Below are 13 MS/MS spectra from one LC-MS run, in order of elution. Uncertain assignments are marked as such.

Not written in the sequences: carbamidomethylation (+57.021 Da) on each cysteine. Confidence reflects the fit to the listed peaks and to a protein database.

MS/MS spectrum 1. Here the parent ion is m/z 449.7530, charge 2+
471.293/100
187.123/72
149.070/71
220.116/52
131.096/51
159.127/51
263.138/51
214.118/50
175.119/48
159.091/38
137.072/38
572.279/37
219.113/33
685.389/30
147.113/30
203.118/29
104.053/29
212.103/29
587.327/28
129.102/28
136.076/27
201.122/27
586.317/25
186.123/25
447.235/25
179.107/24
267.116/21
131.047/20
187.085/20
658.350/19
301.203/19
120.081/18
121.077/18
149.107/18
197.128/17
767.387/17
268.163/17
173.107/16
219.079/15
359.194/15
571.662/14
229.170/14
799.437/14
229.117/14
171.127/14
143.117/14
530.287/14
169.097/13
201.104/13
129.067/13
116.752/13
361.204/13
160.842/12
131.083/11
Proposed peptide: VNVDPNIK (prob. 0.90)
Precursor mass error: -0.6 ppm; Explained intensity: 20%; Species: Physcomitrium patens; Neutral mass: 897.491 Da
Annotation: 129.10 is y1-H2O+, 147.11 is y1+, 186.12 is a2+, 214.12 is b2+, 471.29 is y4+, 586.32 is y5+, 685.39 is y6+, 799.44 is y7+

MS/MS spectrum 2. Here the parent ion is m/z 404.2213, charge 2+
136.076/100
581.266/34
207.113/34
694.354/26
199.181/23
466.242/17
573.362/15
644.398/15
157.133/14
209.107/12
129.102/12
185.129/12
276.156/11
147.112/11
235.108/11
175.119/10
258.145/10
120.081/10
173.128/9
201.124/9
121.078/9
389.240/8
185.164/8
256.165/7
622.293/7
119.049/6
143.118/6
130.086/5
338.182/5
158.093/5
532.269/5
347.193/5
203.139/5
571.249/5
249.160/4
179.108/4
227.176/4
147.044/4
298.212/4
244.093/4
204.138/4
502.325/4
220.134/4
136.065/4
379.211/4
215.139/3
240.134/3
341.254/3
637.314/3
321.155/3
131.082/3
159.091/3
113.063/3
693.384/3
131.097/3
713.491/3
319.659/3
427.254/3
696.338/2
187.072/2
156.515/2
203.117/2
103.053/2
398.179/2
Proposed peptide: LLDAGYR (prob. 0.80)
Neutral mass: 806.428 Da
Annotation: 136.08 is Y immonium, 158.09 is y1-NH3+, 175.12 is y1+, 199.18 is a2+, 227.18 is b2+, 244.09 is int DAG, 321.16 is y2-NH3+, 338.18 is y2+, 466.24 is y4+, 581.27 is y5+, 694.35 is y6+

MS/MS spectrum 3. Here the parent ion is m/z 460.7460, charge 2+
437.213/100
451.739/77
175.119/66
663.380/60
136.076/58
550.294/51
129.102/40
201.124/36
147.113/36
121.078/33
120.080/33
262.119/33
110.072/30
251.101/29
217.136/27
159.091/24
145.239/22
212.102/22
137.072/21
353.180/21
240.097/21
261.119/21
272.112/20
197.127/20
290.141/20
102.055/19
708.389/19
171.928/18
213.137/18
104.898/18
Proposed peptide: QELIFDR (prob. 0.95)
Precursor mass error: +1.2 ppm; Explained intensity: 46%; Species: Physcomitrium patens; Neutral mass: 919.477 Da
Annotation: 102.06 is E immonium, 120.08 is F immonium, 175.12 is y1+, 240.10 is b2-H2O+, 290.14 is y2+, 353.18 is b3-H2O+, 437.21 is y3+, 451.74 is p-H2O++, 550.29 is y4+, 663.38 is y5+

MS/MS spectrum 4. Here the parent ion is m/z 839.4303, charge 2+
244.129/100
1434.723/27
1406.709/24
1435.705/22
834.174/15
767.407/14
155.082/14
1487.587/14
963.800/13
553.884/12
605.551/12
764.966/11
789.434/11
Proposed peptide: IERPVGDEPAAEAVPGA (prob. 0.60)
Neutral mass: 1676.846 Da
Annotation: 155.08 is int PG, 244.13 is y3+, 767.41 is b7+, 1434.72 is b14+, 1435.71 is y15+

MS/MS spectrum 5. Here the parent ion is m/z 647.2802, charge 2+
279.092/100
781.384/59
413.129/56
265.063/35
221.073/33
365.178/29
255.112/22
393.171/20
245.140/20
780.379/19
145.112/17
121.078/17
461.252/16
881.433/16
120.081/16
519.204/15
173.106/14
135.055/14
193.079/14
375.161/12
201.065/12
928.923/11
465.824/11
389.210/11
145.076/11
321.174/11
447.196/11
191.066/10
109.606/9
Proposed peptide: no peptide assigned
Neutral mass: 1292.546 Da

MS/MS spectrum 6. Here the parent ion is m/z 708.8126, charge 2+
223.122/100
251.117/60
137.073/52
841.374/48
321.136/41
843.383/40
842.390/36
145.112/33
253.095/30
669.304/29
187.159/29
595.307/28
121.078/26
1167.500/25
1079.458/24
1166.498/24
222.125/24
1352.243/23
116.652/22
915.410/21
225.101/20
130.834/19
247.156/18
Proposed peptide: no peptide assigned
Neutral mass: 1415.611 Da

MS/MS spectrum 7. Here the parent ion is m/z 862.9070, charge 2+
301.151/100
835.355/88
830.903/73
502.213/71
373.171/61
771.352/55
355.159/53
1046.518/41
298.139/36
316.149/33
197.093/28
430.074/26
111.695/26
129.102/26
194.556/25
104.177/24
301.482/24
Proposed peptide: (ac)-ATTGELFKPDAM(ox)EEK (prob. 0.90)
Precursor mass error: +1.1 ppm; Explained intensity: 72%; Species: Physcomitrium patens; Neutral mass: 1723.799 Da
Annotation: 129.10 is y1-H2O+, 197.09 is b2-H2O+, 298.14 is b3-H2O+, 316.15 is b3+, 355.16 is b4-H2O+, 373.17 is b4+, 502.21 is b5+, 771.35 is y7-CH4SO+, 830.90 is p-CH4SO++, 835.36 is y7+, 1046.52 is y9-CH4SO+

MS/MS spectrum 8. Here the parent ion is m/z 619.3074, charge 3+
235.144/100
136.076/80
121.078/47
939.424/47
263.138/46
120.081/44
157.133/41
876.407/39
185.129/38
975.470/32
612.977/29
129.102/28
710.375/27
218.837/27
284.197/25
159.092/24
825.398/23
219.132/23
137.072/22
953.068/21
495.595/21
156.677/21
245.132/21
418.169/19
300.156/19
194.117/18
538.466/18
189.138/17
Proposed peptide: not identified
Neutral mass: 1854.900 Da

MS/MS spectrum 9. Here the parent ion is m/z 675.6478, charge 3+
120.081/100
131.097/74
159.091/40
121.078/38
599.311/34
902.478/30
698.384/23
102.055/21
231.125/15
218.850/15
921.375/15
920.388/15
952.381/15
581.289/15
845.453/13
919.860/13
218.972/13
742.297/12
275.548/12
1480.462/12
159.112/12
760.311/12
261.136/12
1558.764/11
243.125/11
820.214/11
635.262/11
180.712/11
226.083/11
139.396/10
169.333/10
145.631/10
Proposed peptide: IPM(ox)DEASFSEGFVTDHVK (prob. 0.90)
Precursor mass error: +0.9 ppm; Explained intensity: 37%; Species: Physcomitrium patens; Neutral mass: 2023.922 Da
Annotation: 102.06 is E immonium, 120.08 is F immonium, 599.31 is y5+, 698.38 is y6+, 742.30 is b7-H2O+, 760.31 is b7+, 845.45 is y7+, 902.48 is y8+

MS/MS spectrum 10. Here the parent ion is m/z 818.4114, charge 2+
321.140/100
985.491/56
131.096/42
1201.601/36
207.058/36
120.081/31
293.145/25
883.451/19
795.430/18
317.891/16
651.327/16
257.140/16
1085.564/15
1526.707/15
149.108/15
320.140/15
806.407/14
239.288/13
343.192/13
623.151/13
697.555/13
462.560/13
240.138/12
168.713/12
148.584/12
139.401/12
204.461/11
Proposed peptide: none found
Neutral mass: 1634.808 Da

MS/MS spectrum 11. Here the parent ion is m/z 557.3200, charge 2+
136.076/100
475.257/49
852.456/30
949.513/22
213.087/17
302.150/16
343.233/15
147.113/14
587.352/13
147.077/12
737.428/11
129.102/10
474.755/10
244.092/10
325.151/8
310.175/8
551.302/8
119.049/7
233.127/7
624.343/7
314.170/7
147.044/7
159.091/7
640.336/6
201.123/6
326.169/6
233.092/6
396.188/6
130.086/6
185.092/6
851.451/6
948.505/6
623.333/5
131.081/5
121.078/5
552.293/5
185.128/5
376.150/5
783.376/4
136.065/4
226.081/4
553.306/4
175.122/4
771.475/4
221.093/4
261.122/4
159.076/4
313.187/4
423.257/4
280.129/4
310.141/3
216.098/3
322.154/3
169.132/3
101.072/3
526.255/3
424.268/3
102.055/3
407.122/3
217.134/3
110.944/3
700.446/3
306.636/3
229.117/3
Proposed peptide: ENVAIPFPVK (prob. 0.98)
Precursor mass error: +2.2 ppm; Explained intensity: 22%; Species: Physcomitrium patens; Neutral mass: 1112.625 Da
Annotation: 102.06 is a1+, 129.10 is y1-H2O+, 130.09 is y1-NH3+, 147.11 is y1+, 216.10 is a2+, 226.08 is b2-H2O+, 244.09 is b2+, 325.15 is b3-H2O+, 343.23 is y3+, 396.19 is b4-H2O+, 587.35 is y5+, 624.34 is b6+, 700.45 is y6+, 771.48 is y7+, 949.51 is b9-H2O+
Likely also present: YPDLAELYK/2 at m/z 556.29, with 261.12 is b2+, 310.18 is y2+, 376.15 is b3+, 423.26 is y3+, 851.45 is y7+, 948.51 is y8+

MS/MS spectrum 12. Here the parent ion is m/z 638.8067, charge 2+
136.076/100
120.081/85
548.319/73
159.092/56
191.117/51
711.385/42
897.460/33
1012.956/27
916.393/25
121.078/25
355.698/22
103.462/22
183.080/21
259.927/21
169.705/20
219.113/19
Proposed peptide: ESYWYPYIR (prob. 0.85)
Precursor mass error: +5.0 ppm; Explained intensity: 47%; Neutral mass: 1275.599 Da
Annotation: 136.08 is Y immonium, 159.09 is W immonium, 548.32 is y4+, 711.39 is y5+, 897.46 is y6+

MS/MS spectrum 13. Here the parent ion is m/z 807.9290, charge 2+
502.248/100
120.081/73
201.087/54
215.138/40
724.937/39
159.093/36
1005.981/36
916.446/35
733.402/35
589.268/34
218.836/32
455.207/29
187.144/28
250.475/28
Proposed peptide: LTLEEIVESVPEEK (prob. 0.60)
Neutral mass: 1613.843 Da
Annotation: 187.14 is a2+, 215.14 is b2+, 502.25 is y4+, 916.45 is y8+

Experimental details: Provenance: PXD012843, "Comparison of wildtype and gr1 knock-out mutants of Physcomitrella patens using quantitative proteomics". organism=Physcomitrium patens. The digesting enzyme was trypsin. Instrument used: Q Exactive. Fragmentation used: HCD.